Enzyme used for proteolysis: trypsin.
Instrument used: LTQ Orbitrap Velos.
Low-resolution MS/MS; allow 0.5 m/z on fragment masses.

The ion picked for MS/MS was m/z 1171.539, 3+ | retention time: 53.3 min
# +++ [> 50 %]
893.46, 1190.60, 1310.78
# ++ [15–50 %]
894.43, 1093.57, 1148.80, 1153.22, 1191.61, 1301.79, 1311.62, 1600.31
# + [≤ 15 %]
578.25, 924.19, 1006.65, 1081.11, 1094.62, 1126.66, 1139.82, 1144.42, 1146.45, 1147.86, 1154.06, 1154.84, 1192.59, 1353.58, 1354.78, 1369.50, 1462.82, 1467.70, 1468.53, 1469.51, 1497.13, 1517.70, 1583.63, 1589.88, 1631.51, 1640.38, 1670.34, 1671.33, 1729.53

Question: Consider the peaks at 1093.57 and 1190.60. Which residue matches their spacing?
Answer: The distance between the peaks is 97.03, which fits the residue mass of proline (P), 97.05.

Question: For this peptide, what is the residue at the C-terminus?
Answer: Lysine (K).

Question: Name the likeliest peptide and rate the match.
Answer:
1. VTLFEGENFQGCKFELSDDYPSLPSMGWTSK	confident

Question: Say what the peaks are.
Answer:
578.25 y5
893.46 y8
894.43 y8 isotope
1006.65 y9
1093.57 y10
1146.45 y20²⁺
1153.22 b20-H2O²⁺
1190.60 y11
1191.61 y11 isotope
1301.79 b23-H2O²⁺
1310.78 b23²⁺
1353.58 y12
1369.50 y24²⁺
1497.13 b27²⁺
1517.70 y27-H2O²⁺
1583.63 y14
1589.88 b28²⁺
1600.31 y28²⁺
1631.51 b29-H2O²⁺
1640.38 b29²⁺

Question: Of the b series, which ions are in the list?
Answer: b23, b27, b28 and b29.